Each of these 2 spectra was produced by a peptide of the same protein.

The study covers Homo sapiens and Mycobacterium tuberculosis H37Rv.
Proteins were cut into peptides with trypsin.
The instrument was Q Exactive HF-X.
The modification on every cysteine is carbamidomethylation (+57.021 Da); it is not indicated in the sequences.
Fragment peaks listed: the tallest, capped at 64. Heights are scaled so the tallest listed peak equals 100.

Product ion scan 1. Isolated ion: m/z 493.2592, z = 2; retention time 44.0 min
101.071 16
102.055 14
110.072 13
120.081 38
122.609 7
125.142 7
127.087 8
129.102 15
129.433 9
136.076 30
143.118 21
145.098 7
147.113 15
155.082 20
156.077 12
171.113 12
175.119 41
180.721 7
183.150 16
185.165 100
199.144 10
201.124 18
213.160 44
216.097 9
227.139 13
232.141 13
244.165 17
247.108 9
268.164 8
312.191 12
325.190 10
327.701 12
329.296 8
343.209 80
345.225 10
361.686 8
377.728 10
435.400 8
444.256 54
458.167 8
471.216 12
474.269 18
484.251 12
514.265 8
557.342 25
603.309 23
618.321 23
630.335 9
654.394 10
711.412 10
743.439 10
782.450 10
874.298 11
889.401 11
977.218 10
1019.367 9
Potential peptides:
1) [-17.0265]-QYGPLTPAR (0.99)
Ion assignments: 175.12 y1; 343.21 y3; 444.26 y4; 557.34 y5; 654.39 y6; 327.70 y6^2; 711.41 y7; 247.11 a2; 484.25 precursor-H2O^2; 268.16 internal GPL; 312.19 internal PLT; 101.07 imm(Q); 136.08 imm(Y)

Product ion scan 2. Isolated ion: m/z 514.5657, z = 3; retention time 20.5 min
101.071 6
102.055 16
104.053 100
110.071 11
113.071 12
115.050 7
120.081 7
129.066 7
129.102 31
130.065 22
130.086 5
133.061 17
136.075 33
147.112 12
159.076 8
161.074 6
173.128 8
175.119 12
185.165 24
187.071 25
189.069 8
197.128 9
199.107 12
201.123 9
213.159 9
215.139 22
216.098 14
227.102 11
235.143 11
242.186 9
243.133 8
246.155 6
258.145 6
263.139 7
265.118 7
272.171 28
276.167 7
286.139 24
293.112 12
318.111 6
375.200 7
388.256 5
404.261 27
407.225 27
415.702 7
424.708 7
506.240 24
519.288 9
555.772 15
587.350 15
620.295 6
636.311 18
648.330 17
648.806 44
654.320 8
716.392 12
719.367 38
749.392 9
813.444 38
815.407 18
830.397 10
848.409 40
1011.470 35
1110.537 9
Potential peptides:
1) GGMGEVYEAEDTRK (0.90)
Ion assignments: 147.11 y1; 404.26 y3; 519.29 y4; 648.33 y5; 719.37 y6; 848.41 y7; 424.71 y7^2; 1011.47 y8; 506.24 y8^2; 1110.54 y9; 555.77 y9^2; 620.30 y10^2; 648.81 y11^2; 115.05 b2; 129.10 y1-H2O; 130.09 y1-NH3; 830.40 y7-H2O; 415.70 y7-H2O^2; 159.08 internal GE-CO; 161.07 internal GM-CO; 187.07 internal GE; 189.07 internal GM; 235.14 internal VY-CO; 263.14 internal VY; 265.12 internal YE-CO; 286.14 internal GEV; 293.11 internal YE; 318.11 internal MGE; 102.06 imm(E); 104.05 imm(M); 136.08 imm(Y)
Another precursor seems to contribute: TNPELVEAR, 2+, precursor 514.77. Ions: 175.12 y1; 216.10 b2; 246.16 y2; 375.20 y3; 587.35 y5; 716.39 y6; 813.44 y7

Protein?
Serine/threonine-protein kinase PknD (pknD, P9WI79, Mycobacterium tuberculosis).

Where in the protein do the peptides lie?
GGMGEVYEAEDTRK (24-37), QYGPLTPAR (106-114).

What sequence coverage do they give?
23/664 residues (3%).